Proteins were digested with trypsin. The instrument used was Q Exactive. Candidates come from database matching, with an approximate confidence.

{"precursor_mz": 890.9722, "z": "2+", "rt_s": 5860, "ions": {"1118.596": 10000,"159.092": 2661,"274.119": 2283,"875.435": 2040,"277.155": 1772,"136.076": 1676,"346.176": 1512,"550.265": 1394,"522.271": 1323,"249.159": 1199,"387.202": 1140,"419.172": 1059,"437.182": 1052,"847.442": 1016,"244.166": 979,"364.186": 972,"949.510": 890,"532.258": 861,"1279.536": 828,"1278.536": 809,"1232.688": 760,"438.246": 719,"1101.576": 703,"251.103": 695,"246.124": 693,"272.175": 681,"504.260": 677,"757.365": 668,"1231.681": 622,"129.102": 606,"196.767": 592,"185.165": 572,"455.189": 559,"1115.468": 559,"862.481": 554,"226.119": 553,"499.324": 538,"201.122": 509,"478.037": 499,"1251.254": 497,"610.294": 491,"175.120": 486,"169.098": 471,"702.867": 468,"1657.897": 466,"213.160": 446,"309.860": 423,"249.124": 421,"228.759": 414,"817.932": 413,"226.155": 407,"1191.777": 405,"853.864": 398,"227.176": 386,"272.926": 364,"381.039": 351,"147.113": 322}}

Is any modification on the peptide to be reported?
Modifications to report: none.

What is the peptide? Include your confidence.
IYSWIPQNDLLGHPK, 0.99

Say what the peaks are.
y1-H2O 129.10
immonium Y 136.08
y1 147.11
immonium W 159.09
int PQ 226.12
y2-H2O 226.16
int LL 227.18
y2 244.17
int SW-CO 246.12
a2 249.16
int YS 251.10
int SW 274.12
b2 277.16
b3-H2O 346.18
b3 364.19
int SWI 387.20
int YSW-H2O 419.17
int YSW 437.18
y4 438.25
int PQND 455.19
a4 522.27
b4-H2O 532.26
b4 550.27
y10-NH3 1101.58
y10 1118.60
y11 1231.68
y11 13C 1232.69